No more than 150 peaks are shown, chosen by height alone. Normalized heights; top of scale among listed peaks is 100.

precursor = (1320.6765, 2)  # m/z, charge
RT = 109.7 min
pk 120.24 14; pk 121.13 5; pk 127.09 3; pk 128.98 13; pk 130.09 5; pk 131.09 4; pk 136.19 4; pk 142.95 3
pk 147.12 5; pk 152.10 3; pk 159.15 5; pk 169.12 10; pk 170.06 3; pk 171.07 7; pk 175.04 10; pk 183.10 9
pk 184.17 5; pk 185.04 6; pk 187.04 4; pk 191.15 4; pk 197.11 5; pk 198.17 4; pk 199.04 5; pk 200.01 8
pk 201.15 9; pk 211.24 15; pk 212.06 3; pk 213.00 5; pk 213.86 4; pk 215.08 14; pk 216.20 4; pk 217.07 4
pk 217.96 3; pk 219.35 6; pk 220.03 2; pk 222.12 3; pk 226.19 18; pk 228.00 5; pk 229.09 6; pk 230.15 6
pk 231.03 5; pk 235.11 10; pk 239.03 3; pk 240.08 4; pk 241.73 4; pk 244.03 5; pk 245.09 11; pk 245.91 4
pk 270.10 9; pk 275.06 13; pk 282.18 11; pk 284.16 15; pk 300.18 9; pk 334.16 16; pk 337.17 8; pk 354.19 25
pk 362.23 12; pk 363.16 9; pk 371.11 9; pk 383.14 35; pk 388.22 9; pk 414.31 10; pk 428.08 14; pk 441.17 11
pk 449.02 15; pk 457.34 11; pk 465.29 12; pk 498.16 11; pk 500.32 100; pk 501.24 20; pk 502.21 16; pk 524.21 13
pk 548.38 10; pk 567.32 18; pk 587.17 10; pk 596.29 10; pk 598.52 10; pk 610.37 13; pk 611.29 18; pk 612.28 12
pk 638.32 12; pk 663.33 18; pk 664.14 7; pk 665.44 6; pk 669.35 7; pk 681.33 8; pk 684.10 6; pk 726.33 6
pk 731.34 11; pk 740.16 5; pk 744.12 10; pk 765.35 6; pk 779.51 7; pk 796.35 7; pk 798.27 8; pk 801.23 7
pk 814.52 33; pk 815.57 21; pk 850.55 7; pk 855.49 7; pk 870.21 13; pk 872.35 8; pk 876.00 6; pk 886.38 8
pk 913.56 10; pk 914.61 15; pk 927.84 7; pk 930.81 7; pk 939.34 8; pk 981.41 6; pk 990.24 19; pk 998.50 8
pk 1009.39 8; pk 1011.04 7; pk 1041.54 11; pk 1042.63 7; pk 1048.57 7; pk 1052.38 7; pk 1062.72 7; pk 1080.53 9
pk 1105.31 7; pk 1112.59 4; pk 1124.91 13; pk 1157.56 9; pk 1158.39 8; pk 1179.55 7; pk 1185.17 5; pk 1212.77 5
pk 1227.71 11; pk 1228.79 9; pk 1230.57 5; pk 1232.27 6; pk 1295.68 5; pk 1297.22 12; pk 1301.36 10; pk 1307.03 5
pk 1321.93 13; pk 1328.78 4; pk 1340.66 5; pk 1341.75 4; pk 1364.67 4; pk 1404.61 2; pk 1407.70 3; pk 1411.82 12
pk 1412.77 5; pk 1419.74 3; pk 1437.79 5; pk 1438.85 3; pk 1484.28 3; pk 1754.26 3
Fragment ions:
147.12 → y1 +K
275.06 → y2 +K
500.32 → y4 +PQ
814.52 → y6 +WQ
913.56 → y7 +V
1041.54 → y8 +Q
1227.71 → y9 +W
1340.66 → y10 +L
1411.82 → y11 +A
215.08 → b2 +VD
362.23 → b3 +F
548.38 → b5 +AD
663.33 → b6 +D
610.37 → y5-H2O
611.29 → y5-NH3
197.11 → b2-H2O
855.49 → b8-H2O
187.04 → a2
334.16 → a3
120.24 → F immonium
159.15 → W immonium
501.24 → y4 isotope
664.14 → b6 isotope
815.57 → y6 isotope
1042.63 → y8 isotope
1228.79 → y9 isotope
1341.75 → y10 isotope
1412.77 → y11 isotope
Best hit: VDFADDPIGDLAALWQVWQPQKK
Assignment confidence: almost certain, 99%
Modifications: none | Molecular formula: C123H182N30O35 | Calculated monoisotopic mass: 2639.3384 Da | Precursor mass error: +0.0 ppm | Intensity explained: 30% | Cleavages seen: 13 of 22 | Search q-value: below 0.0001 | Organism: Mycolicibacterium smegmatis | Precursor neutral mass: 2639.338 Da

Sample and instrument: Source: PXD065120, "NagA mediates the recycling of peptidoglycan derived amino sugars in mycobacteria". Sample species: Mycolicibacterium smegmatis. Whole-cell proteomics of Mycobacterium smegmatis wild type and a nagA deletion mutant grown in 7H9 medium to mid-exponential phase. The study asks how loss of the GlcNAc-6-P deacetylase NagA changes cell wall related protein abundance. Recorded for this sample: material: whole cells; medium: Middlebrook 7H9; time: mid-exponential phase (OD600 0.8); genotype: nagA deletion mutant. Protein digestion was performed with trypsin. Acquisition was done on Orbitrap Fusion. Expect fragment mass errors of up to 0.5 m/z.